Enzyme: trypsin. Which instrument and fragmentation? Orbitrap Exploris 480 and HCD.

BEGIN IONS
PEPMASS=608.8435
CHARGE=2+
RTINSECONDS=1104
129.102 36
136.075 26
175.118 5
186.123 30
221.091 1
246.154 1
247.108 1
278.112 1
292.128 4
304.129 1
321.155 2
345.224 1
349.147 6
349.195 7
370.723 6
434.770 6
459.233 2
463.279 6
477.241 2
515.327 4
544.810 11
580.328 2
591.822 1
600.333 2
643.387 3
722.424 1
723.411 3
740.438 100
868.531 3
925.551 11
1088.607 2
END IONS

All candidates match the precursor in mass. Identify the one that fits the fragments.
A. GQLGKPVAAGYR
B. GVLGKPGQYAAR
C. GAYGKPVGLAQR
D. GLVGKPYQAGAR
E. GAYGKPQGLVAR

GAYGKPQGLVAR (E). Matching the b and y ions to the spectrum gives 2 for A, 3 for B, 14 for C, 3 for D and 17 for E.

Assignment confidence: very high, 99%
Fragment ions: 175.12 y1, 246.15 y2, 345.22 y3, 515.33 y5, 643.39 y6, 740.44 y7, 370.72 y7^2+, 868.53 y8, 434.77 y8^2+, 925.55 y9, 463.28 y9^2+, 1088.61 y10, 544.81 y10^2+, 580.33 y11^2+, 292.13 b3, 349.15 b4, 477.24 b5, 723.41 y7-17, 459.23 b5-18, 321.16 a4, 600.33 prec-17^2+, 186.12 internal GK, 221.09 internal YG, 136.08 immonium Y